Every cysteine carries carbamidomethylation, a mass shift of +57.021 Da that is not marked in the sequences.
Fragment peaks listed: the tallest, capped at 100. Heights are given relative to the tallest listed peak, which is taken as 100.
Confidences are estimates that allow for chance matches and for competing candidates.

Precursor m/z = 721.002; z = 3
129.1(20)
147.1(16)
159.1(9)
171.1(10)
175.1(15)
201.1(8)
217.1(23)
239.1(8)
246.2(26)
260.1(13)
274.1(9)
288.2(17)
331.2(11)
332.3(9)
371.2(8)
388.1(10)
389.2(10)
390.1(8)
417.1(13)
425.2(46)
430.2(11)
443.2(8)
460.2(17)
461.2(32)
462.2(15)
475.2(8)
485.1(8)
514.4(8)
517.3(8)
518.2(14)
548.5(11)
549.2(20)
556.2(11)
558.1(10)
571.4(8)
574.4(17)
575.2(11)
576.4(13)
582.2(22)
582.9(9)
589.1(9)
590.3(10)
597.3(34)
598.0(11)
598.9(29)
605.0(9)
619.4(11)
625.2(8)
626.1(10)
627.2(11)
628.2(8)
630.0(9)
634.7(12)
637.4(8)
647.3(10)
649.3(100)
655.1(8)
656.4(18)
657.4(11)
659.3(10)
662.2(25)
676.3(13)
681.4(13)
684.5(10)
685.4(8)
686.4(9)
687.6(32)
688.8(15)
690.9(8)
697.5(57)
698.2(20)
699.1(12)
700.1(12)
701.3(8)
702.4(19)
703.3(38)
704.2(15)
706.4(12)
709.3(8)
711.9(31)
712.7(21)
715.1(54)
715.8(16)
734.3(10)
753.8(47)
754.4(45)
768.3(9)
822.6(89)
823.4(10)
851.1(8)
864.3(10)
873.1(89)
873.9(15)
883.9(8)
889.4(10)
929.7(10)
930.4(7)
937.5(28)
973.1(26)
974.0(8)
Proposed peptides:
1. TDAETHLAEMRQEAQSTSR	very strong
Mods: none
Intensity explained: 37%
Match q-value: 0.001
From protein: Nuclear mitotic apparatus protein 1 (Numa1, E9Q7G0)
Residues: 1481-1499
Species: Mus musculus
Order not fixed by the main ion series: A8-E9, M10-E13, A14-Q15, S16-S18
Assigned peaks: y1 175.1; b2 217.1; b3 288.2; b4 417.1; b5 518.2; b15 3+ 571.4; y10 2+ 597.3; y6 649.3; y18 3+ 687.6; y12 2+ 697.5; prec-H2O 3+ 715.1; y13 2+ 753.8; b7 768.3; y14 2+ 822.6; y15 2+ 873.1; y16 2+ 937.5; y17 2+ 973.1

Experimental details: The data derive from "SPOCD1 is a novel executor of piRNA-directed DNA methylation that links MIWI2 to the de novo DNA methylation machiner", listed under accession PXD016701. The sample is from Mus musculus. Experimental condition: material: foetal testis; time: embryonic day 16.5; genotype: Spocd1 HA-tagged (Spocd1HA/+); treatment: benzonase; extract: anti-HA immunoprecipitation. The sample was digested using trypsin. Data were collected with HCD fragmentation on Orbitrap Fusion Lumos. Fragment m/z values are accurate only to about 0.5.